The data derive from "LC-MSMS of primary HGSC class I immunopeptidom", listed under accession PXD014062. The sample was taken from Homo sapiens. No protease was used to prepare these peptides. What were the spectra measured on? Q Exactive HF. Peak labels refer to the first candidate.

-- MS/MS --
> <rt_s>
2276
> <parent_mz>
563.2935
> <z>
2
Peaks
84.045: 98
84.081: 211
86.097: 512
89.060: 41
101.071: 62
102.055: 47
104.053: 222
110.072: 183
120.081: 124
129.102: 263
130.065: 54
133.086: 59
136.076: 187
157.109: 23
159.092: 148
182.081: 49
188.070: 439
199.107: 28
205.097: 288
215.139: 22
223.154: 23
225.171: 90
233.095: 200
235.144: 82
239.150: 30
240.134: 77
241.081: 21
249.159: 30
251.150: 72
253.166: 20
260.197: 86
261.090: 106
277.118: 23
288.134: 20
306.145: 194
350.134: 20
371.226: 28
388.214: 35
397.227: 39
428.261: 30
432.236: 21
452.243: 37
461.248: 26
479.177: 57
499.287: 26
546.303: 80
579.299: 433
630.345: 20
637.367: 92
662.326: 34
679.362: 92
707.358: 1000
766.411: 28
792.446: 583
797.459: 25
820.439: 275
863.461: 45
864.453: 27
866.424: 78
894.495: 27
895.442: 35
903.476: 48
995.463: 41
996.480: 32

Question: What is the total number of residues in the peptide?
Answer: Length: 9 residues.

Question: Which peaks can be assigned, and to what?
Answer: y1 +W 205.097, y2 +T 306.145, b2 +HL 251.150, b5 +RGD 579.299, b6 +Q 707.358, b7 +I 820.439, b8++ +T 461.248, y2-H2O 288.134, b8-H2O 903.476, b8-H2O++ 452.243, a2 223.154, a6 679.362, a7 792.446, internal IT 215.139, immonium Q-NH3 84.045, immonium L/I 86.097, immonium Q 101.071, immonium H 110.072, immonium W 159.092

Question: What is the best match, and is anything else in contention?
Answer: HLRGDQITW
Confidence: 99%

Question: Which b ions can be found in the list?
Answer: b2, b5, b6, b7 and b8.